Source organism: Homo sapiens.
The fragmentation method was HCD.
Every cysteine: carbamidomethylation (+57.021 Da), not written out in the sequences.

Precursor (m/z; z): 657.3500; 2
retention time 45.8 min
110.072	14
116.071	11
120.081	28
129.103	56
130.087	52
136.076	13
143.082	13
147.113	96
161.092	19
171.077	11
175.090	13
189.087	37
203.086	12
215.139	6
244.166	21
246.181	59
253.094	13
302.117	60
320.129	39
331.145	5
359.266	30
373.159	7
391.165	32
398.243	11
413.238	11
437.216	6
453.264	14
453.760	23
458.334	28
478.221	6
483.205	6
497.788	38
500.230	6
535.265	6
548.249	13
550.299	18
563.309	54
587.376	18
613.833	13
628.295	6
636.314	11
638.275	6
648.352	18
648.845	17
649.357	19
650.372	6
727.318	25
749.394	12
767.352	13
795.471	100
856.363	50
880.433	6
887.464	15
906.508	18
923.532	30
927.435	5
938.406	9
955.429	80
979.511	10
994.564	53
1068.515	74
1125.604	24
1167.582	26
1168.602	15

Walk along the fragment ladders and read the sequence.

The precursor appears at m/z 657.3500 with charge 2+; its neutral mass is 1312.685 Da.

y series, read from the C-terminus, starting from water plus a proton (19.018):
y1 147.113: +128.095 = K
y2 246.181: +99.068 = V
y3 359.266: +113.085 = L/I
y4 458.334: +99.068 = V
y5 587.376: +129.042 = E
y7 795.471: +208.095 = a gap that could be A + H
y8 923.532: +128.061 = Q
y9 994.564: +71.032 = A
y10 1125.604: +131.040 = M
How far from the last y ion to MH+? 188.09 = a gap that could be S + T

The b series goes from the N-terminus, and its starting value is a proton (1.007):
b2 189.087: +188.080 = a gap that could be G + M, or S + T
b3 320.129: +131.042 = M
b4 391.165: +71.036 = A
b 727.318: +336.153 = unidentified residues
b 856.363: +129.045 = E
b 955.429: +99.066 = V
b 1068.515: +113.086 = L/I
b 1167.582: +99.067 = V
From: last b ion; to: whole peptide (MH+ - H2O); difference: 128.10 = K

Sequence with mass gaps: <188.080>MAQ<208.095>EVLVK. Mass does not tell L from I, so L stands for either.

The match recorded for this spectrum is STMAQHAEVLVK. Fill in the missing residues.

188.080 = ST (calculated 188.080)
208.095 = HA (calculated 208.096)
Whole peptide: calculated 1312.681 Da, measured 1312.685.

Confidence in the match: 0.99
Fragment matches: 110.07 is Imm-H, 129.10 is y1-18, 130.09 is y1-17, 147.11 is y1, 161.09 is a2, 171.08 is b2-18, 175.09 is MA-28 internal, 189.09 is b2, 203.09 is MA internal, 246.18 is y2, 302.12 is b3-18, 320.13 is b3, 331.15 is MAQ internal, 359.27 is y3, 373.16 is b4-18, 391.17 is b4, 398.24 is y7(2+), 413.24 is AEVL internal, 437.22 is HAEV internal, 453.26 is y8-18(2+), 453.76 is y8-17(2+), 458.33 is y4, 478.22 is b9(2+), 497.79 is y9(2+), 563.31 is y10(2+), 587.38 is y5, 613.83 is y11(2+), 638.28 is b6-18, 727.32 is b7, 795.47 is y7, 856.36 is b8, 906.51 is y8-17, 923.53 is y8, 927.44 is a9, 938.41 is b9-17, 955.43 is b9, 994.56 is y9, 1068.52 is b10, 1125.60 is y10, 1167.58 is b11